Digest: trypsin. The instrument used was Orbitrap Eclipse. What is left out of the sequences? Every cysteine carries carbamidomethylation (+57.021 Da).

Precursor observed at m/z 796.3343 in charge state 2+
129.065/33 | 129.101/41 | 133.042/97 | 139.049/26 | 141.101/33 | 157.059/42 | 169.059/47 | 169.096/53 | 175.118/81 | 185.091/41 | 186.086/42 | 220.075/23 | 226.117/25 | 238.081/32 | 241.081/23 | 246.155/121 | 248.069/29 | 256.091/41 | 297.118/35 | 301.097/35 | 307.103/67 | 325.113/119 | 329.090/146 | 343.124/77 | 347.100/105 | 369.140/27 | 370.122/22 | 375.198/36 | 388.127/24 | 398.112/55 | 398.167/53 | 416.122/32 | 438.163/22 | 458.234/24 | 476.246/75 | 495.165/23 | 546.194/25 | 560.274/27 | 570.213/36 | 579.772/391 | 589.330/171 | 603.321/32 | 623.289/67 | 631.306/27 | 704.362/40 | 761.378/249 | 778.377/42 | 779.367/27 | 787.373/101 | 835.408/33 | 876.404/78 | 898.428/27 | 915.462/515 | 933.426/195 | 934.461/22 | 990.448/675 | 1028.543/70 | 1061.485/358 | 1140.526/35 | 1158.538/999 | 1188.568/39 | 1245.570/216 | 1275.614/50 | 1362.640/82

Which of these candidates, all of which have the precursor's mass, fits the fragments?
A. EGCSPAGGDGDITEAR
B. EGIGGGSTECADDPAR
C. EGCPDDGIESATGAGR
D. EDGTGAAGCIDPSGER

A = EGCSPAGGDGDITEAR. Matched b and y fragment ions: 16 for A, 3 for B, 4 for C and 4 for D.

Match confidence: almost certain
Ions assigned: y12 (1158.54) | y10 (990.45) | y12(2+) (579.77) | y11 (1061.49) | y7 (761.38) | y13 (1245.57) | y9 (933.43) | y5 (589.33) | b3-18 (329.09) | y2 (246.16) | b3 (347.10) | immonium C(cam) (133.04) | y1 (175.12) | y8 (876.40) | y4 (476.25) | y13(2+) (623.29) | internal PAGGD (398.17) | internal PA (169.10) | b2-18 (169.06) | internal AGG (186.09) | internal SP (185.09) | y6 (704.36) | y3 (375.20) | y12-18 (1140.53) | internal PA-28 (141.10) | internal AG (129.07) | b4-18 (416.12) | internal CS (248.07) | internal PAG (226.12) | y4-18 (458.23) | internal CS-28 (220.08)